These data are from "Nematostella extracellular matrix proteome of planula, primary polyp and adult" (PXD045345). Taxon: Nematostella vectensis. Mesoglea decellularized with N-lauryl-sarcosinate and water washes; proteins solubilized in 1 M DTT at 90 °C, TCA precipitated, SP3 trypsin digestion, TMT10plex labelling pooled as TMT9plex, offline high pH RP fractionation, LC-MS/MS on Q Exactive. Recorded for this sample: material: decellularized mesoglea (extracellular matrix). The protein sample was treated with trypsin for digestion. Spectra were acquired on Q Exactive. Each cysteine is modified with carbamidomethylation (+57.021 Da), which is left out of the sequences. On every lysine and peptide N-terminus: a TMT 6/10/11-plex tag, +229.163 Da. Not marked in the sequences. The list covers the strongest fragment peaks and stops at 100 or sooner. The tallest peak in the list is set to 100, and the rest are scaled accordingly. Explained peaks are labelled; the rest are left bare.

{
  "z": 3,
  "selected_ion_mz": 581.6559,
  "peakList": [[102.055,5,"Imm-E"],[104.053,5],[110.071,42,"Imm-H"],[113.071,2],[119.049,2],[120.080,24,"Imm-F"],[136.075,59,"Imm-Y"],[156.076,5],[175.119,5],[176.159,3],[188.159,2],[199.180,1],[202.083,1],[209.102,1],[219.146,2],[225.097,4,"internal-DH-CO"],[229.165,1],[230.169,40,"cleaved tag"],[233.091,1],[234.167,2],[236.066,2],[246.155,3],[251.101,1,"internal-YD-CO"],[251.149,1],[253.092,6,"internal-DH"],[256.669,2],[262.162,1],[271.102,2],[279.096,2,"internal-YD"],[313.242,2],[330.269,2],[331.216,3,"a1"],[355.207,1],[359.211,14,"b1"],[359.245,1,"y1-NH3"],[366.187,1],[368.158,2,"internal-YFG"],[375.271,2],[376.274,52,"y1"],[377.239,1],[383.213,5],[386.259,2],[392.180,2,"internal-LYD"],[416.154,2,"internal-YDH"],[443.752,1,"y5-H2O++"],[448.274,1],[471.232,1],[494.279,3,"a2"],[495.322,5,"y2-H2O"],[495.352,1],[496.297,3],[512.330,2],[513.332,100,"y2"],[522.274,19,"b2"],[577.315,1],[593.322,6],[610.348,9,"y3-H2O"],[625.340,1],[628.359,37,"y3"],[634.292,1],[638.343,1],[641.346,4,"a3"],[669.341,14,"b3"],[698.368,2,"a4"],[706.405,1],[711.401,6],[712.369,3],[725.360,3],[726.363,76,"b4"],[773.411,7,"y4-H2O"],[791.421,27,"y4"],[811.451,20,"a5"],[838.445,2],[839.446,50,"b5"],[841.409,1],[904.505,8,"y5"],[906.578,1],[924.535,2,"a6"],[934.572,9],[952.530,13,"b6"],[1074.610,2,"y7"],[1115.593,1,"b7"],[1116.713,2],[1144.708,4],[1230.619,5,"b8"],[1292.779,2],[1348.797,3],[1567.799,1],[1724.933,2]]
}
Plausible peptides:
- EYFGLLYDHK | 99%
Modified residues: only the fixed ones; Formula: C78[13C]8H125N15[15N]2O21; Calculated mass: 1741.9445 Da; Explained intensity: 85%; Bonds covered: 9 of 9; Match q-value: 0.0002; Protein: FERM domain-containing protein (NEMVEDRAFT_v1g21807, A7SJJ3); Protein's organism: Nematostella vectensis; Stretches of unproven order: none